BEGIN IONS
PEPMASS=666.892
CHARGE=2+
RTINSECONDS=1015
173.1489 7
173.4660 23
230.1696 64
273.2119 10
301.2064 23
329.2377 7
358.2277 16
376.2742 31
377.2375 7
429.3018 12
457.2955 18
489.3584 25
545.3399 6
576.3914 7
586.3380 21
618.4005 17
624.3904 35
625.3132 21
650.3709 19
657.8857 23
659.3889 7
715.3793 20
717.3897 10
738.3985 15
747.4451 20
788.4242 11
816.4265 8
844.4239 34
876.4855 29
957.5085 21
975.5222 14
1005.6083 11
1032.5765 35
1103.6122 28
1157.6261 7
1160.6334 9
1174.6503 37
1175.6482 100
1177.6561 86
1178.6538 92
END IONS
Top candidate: (+229.16)-AGVEEELK(+229.16) - 0.99
PTMs: a TMT 6/10/11-plex tag on the N-terminus and a TMT 6/10/11-plex tag on K8 | Chemical formula: C53[13C]8H103N11[15N]2O19 | Monoisotopic mass: 1331.7702 Da | Protein's organism: Chaetomium thermophilum | Neutral mass: 1331.769 Da | Residues the ladder does not order: none
Peak identities: tag ion = 230.17; a1 = 273.21; b1 = 301.21; b2 = 358.23; y1 = 376.27; a3 = 429.30; b3 = 457.30; y2 = 489.36; b4 = 586.34; y3 = 618.40; precursor-H2O++ = 657.89; b5 = 715.38; y4 = 747.45; a6 = 816.43; b6 = 844.42; y5 = 876.49; b7 = 957.51; y7 = 1032.58

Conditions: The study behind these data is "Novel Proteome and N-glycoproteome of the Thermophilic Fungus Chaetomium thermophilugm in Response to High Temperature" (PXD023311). Organism: Thermochaetoides thermophila. The sample: strain: CGMCC 3.17990; material: mycelium; medium: CCM medium; time: 3 days growth; temperature: 30, 50 and 55 °C mixed in one TMT set; fraction: 2. Proteolysis was carried out with trypsin. Acquisition details: instrument Q Exactive Plus, fragmentation HCD.